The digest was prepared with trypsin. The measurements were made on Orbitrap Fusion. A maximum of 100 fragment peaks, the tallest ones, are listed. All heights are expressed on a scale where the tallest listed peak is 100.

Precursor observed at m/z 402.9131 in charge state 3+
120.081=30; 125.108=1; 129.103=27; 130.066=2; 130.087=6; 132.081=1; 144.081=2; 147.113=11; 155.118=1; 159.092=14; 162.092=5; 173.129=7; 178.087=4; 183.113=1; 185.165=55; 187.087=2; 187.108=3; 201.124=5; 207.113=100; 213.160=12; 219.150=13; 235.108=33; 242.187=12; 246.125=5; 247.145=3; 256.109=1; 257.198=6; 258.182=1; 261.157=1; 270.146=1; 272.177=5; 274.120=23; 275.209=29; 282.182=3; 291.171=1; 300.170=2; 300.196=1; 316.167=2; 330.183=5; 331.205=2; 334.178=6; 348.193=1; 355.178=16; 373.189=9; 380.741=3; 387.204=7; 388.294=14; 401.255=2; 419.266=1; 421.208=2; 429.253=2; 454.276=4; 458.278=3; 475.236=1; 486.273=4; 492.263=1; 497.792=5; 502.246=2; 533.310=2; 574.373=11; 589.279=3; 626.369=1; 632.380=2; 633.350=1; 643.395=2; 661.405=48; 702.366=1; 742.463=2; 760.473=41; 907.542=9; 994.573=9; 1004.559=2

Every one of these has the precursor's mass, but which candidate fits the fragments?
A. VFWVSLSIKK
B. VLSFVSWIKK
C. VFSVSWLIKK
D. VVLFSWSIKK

B fits best.

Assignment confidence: 99%
Assignments: 207.11 [int. SF-CO], 185.17 [a2+], 661.41 [y5+], 760.47 [y6+], 235.11 [int. SF], 120.08 [immonium F], 275.21 [y2+], 129.10 [y1-H2O+], 274.12 [int. SW], 355.18 [int. VSW-H2O], 388.29 [y3+], 159.09 [immonium W], 219.15 [int. FV-CO], 213.16 [b2+], 242.19 [int. IK], 574.37 [y4+], 147.11 [y1+], 373.19 [int. VSW], 907.54 [y7+], 994.57 [y8+], 173.13 [int. LS-CO], 387.20 [int. SWI], 334.18 [int. SFV], 257.20 [y2-H2O+], 130.09 [y1-NH3+], 330.18 [int. LSF-H2O], 201.12 [int. LS], 272.18 [int. WI-CO], 497.79 [y8++], 246.13 [int. SW-CO], 454.28 [y7++], 486.27 [int. VSWI], 380.74 [y6++], 282.18 [b3-H2O+], 247.15 [int. FV], 187.11 [int. VS], 742.46 [y6-H2O+], 316.17 [int. SFV-H2O], 421.21 [int. SFVS], 643.40 [y5-H2O+], 429.25 [b4-H2O+], 331.21 [y5++], 300.17 [int. WI], 258.18 [y2-NH3+], 300.20 [b3+], 348.19 [int. LSF], 256.11 [int. SW-H2O], 183.11 [int. LS-H2O]